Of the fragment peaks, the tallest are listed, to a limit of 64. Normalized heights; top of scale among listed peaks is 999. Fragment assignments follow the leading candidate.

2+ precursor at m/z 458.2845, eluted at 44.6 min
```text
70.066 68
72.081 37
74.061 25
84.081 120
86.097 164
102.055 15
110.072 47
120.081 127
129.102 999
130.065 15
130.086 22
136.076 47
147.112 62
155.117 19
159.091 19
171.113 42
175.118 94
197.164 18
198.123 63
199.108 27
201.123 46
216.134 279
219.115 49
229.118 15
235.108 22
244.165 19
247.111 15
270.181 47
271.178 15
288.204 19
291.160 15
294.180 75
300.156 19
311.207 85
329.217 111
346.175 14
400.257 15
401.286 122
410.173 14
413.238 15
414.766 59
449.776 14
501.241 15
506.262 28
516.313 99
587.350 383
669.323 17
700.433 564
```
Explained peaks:
175.12  y1 +R
288.20  y2 +L
401.29  y3 +L
516.31  y4 +D
587.35  y5 +A
294.18  y5^2+
700.43  y6 +L
414.77  y7^2+ +K
216.13  b2 +SK
329.22  b3 +L
400.26  b4 +A
271.18  y2-NH3
198.12  b2-H2O
199.11  b2-NH3
311.21  b3-H2O
449.78  prec-NH3^2+
201.12  internal-DL-CO
229.12  internal-DL
300.16  internal-LAD
413.24  internal-LADL
84.08  imm K-NH3
86.10  imm L/I
Top hit: SKLADLLR (prob. 0.99)
Elemental formula: C40H74N12O12
Monoisotopic mass: 914.5549 Da
Precursor mass error: -0.5 ppm
Matched intensity: 57%
Protein: Heat shock protein 83 (A0A7M7GKI1)
Position in protein: 449-456
Neutral mass: 914.554 Da

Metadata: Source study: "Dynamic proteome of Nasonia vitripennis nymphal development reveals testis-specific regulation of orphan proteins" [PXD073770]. The sample originates from Nasonia vitripennis. Digestion of the proteins employed trypsin. Note that the instrument was Q Exactive HF.